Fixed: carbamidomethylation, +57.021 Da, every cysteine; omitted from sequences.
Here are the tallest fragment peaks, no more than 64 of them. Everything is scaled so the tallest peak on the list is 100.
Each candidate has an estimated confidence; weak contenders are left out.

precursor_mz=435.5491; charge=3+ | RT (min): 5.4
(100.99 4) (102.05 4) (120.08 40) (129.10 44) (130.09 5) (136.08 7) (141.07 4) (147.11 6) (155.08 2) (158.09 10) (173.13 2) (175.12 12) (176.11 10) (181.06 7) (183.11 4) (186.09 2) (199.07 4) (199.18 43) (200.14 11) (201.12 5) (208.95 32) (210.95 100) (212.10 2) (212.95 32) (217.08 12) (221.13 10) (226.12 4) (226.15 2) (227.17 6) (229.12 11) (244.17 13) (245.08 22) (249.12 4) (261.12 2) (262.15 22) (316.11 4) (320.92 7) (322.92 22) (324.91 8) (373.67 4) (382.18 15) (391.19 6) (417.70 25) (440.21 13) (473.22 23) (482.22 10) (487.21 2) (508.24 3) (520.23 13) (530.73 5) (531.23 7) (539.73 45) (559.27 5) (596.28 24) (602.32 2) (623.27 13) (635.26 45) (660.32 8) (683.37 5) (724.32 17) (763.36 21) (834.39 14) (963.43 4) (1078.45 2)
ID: IIDEAKN[Deamidated]EESR (99%)
Mods: deamidation on N7 | Formula: C53H89N15O23 | Calculated monoisotopic mass: 1303.6256 Da | Precursor mass error: -0.1 ppm | Share of listed intensity explained: 48% | Backbone bonds with an ion: 10 of 10 | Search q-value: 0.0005 | Measured neutral mass: 1303.625 Da | Order not shown by the fragments: none
Labelled peaks: y1 175.12; y2 262.15; y3 391.19; y4 520.23; y5 635.26; y6 763.36; y6²⁺ 382.18; y7 834.39; y7²⁺ 417.70; y8 963.43; y8²⁺ 482.22; y9 1078.45; y9²⁺ 539.73; y10²⁺ 596.28; b2 227.17; y1-NH3 158.09; y6-NH3²⁺ 373.67; y8-H2O²⁺ 473.22; y9-H2O²⁺ 530.73; a2 199.18; int(ES-H2O) 199.07; int(AK) 200.14; int(ID-CO) 201.12; int(ES) 217.08; int(ID) 229.12; int(DE) 245.08; int(DEA) 316.11; E immonium 102.05

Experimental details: The study covers Dictyostelium discoideum and Salmonella enterica subsp. enterica serovar Typhimurium str. 14028S. Conditions of this sample: fraction: gel slice 4. Enzyme: trypsin. Spectra were recorded on Q Exactive using HCD fragmentation.